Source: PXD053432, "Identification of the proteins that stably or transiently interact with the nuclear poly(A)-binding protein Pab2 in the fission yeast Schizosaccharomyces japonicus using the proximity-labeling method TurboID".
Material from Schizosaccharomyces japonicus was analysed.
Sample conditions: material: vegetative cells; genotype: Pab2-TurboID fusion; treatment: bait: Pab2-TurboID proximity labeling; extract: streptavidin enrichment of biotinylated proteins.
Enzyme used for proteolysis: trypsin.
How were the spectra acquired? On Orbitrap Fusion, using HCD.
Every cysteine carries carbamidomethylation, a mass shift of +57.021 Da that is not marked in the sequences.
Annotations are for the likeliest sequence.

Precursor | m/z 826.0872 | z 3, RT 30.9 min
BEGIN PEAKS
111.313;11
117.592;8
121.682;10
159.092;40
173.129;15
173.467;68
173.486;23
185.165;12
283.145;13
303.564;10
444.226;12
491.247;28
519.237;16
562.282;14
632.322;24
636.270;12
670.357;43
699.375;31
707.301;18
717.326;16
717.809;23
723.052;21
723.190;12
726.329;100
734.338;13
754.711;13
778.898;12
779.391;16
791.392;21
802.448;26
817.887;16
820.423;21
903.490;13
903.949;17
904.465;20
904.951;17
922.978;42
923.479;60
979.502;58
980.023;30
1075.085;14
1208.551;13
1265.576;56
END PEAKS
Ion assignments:
ion	m/z
y18 2+ isotope	923.479
y19 2+	979.502
y7	670.357
y18 2+	922.978
b5	632.322
precursor-NH3 3+	820.423
b16 2+	903.949
b4	519.237
a2	283.145
b14 2+	778.898
Best match: YFAHLGSINANRPDHLPPSQGGK
How sure: 0.60
Other candidates: none of these, 0.40